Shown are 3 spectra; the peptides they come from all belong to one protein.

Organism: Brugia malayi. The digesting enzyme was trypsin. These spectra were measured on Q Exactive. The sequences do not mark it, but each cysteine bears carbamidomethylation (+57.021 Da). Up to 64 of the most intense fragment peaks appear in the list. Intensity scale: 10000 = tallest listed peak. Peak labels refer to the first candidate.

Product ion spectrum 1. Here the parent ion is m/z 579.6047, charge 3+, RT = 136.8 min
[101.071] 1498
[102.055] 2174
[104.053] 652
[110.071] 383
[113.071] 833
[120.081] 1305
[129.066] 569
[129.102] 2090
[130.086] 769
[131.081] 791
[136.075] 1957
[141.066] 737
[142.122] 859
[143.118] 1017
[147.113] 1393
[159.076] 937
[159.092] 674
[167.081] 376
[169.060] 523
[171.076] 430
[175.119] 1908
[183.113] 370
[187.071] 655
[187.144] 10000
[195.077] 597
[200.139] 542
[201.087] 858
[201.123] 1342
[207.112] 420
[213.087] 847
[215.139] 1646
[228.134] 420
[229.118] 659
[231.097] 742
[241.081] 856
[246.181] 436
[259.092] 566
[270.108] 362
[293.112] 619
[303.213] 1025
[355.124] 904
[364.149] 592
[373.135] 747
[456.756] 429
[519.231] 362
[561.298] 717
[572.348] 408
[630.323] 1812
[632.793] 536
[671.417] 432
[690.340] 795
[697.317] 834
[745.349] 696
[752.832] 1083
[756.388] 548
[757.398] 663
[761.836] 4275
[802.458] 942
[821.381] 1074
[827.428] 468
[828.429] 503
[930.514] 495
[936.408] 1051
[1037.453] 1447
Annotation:
175.12 y1+
303.21 y2+
561.30 y4+
690.34 y5+
821.38 y6+
936.41 y7+
1037.45 y8+
519.23 y8++
632.79 y10++
697.32 y11++
761.84 y12++
215.14 b2+
752.83 y12-H2O++
187.14 a2+
200.14 internal NL-CO
228.13 internal NL
231.10 internal EE-CO
241.08 internal EE-H2O
259.09 internal EE
355.12 internal EEN-H2O
373.14 internal EEN
102.06 imm(E)
104.05 imm(M)
Possible sequences:
  TIEENLTDMEEEKR [confident, 99%]

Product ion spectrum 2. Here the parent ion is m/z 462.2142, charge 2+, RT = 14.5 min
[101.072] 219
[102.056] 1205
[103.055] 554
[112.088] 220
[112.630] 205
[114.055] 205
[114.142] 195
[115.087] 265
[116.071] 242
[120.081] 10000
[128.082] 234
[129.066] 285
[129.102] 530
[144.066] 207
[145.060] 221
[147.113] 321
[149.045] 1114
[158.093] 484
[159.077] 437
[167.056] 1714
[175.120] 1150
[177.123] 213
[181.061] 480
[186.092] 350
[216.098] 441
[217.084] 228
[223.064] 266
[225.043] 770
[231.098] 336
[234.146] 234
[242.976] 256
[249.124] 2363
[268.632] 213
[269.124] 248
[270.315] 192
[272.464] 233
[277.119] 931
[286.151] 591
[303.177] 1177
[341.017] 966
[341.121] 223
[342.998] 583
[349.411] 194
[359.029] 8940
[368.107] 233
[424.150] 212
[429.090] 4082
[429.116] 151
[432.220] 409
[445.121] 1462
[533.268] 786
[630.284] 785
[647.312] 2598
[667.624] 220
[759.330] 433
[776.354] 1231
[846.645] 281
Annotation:
175.12 y1+
303.18 y2+
432.22 y3+
533.27 y4+
647.31 y5+
776.35 y6+
277.12 b2+
158.09 y1-NH3+
286.15 y2-NH3+
630.28 y5-NH3+
759.33 y6-NH3+
249.12 a2+
216.10 internal NT
231.10 internal TE
101.07 imm(Q)
102.06 imm(E)
112.09 imm(R-NH3)
120.08 imm(F)
Possible sequences:
  FENTEQR [confident, 99%]

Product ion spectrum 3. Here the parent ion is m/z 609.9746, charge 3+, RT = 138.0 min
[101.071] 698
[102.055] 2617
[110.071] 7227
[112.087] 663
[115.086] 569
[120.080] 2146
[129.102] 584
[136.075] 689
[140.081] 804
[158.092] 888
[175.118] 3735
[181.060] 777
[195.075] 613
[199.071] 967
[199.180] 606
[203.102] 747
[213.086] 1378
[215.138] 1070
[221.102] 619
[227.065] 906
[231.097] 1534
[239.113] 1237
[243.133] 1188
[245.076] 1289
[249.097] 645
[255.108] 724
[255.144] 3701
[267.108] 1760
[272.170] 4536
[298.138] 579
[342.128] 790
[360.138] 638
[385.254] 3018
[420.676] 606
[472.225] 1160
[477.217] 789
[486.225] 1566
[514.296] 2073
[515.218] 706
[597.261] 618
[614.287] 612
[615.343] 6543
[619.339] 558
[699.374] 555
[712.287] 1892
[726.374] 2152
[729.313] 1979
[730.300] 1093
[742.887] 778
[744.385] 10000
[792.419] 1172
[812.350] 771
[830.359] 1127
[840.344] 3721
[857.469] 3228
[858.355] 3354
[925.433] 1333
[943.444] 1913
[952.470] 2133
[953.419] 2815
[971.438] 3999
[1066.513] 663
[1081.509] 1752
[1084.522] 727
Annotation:
175.12 y1+
272.17 y2+
385.25 y3+
514.30 y4+
615.34 y5+
744.39 y6+
857.47 y7+
742.89 y12++
792.42 y13++
245.08 b2+
730.30 b6+
858.36 b7+
971.44 b8+
486.23 b8++
1084.52 b9+
158.09 y1-NH3+
255.14 y2-NH3+
726.37 y6-H2O+
227.07 b2-H2O+
597.26 b5-H2O+
712.29 b6-H2O+
840.34 b7-H2O+
420.68 b7-H2O++
953.42 b8-H2O+
477.22 b8-H2O++
1066.51 b9-H2O+
102.06 a1+
830.36 a7+
943.44 a8+
203.10 internal ET-CO
213.09 internal ET-H2O
215.14 internal IE-CO
231.10 internal ET
243.13 internal IE
342.13 internal ETE-H2O
360.14 internal ETE
515.22 internal DRDQ
101.07 imm(Q)
112.09 imm(R-NH3)
Possible sequences:
  EDVDRDQLIETEIPR [confident, 99%]

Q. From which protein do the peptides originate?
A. Major antigen (Bma-lfi-1.2, A0A4E9EQ38).